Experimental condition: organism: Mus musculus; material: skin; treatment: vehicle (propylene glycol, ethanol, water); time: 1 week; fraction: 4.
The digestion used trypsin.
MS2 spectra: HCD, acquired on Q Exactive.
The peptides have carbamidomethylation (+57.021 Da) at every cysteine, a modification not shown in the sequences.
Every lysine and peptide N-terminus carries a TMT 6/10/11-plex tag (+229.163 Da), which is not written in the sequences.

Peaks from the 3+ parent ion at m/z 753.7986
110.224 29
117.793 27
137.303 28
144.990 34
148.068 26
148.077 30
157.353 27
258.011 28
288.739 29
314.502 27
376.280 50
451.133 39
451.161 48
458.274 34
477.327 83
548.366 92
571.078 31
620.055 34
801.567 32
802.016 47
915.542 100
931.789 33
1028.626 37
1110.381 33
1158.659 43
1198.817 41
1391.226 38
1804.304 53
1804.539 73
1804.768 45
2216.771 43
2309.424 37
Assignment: TLQTLEIELQSLLATK
ID confidence: 90%
Mods: only the fixed ones
Elemental formula: C96[13C]8H181N21[15N]2O31
Monoisotopic mass: 2258.3503 Da
Precursor mass error: +10.5 ppm
Intensity explained: 27%
Cleavages seen: 5 of 15
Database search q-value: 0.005
Measured neutral mass: 2258.374 Da
Peak assignments: 376.280 y1+, 477.327 y2+, 548.366 y3+, 915.542 b6+, 1028.626 b7+